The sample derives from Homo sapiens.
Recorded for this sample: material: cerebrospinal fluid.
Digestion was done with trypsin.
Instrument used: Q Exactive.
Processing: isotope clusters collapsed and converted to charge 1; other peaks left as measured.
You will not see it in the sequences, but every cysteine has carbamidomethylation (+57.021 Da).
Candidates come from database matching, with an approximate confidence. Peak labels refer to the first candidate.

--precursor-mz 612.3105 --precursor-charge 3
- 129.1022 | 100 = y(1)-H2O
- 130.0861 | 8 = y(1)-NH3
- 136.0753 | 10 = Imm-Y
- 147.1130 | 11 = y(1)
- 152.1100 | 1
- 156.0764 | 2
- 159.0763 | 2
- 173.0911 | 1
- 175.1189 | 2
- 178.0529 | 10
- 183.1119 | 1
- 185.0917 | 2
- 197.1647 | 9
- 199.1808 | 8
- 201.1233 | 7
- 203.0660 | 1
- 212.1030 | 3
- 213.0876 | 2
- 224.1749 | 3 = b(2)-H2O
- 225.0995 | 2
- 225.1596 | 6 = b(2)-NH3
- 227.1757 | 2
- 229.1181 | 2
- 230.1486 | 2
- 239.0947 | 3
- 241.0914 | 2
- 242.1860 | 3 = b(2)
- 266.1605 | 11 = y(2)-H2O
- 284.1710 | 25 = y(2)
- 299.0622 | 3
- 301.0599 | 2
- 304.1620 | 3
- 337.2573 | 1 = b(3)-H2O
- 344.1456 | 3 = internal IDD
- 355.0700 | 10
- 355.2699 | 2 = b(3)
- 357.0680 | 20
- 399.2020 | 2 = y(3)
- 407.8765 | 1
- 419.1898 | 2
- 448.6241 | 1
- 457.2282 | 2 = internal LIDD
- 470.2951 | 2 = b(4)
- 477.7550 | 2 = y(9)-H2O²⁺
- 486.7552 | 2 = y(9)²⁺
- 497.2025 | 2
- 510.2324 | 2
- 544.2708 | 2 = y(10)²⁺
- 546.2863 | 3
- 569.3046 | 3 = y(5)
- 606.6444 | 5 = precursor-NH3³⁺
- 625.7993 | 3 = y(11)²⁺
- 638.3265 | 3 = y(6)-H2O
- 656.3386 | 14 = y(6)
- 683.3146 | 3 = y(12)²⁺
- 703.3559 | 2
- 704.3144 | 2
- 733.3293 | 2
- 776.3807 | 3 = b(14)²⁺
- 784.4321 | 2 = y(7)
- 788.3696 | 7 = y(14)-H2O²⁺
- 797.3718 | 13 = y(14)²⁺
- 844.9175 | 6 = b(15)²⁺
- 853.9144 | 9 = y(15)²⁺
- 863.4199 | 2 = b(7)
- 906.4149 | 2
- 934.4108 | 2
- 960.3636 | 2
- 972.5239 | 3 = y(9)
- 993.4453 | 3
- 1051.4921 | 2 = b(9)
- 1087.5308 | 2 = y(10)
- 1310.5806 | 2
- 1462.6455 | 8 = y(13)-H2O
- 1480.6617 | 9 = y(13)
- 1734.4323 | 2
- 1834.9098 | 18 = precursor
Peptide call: KLIDDYDSTKSGLDHK, high, 99%
Mods: none
Chemical formula: C79H127N21O29
Calculated monoisotopic mass: 1833.9109 Da
Precursor mass error: -0.6 ppm
Cleavages seen: 13 of 15
Protein: Secretogranin-3 (SCG3, Q8WXD2)
Location: 115-130
Neutral mass: 1833.910 Da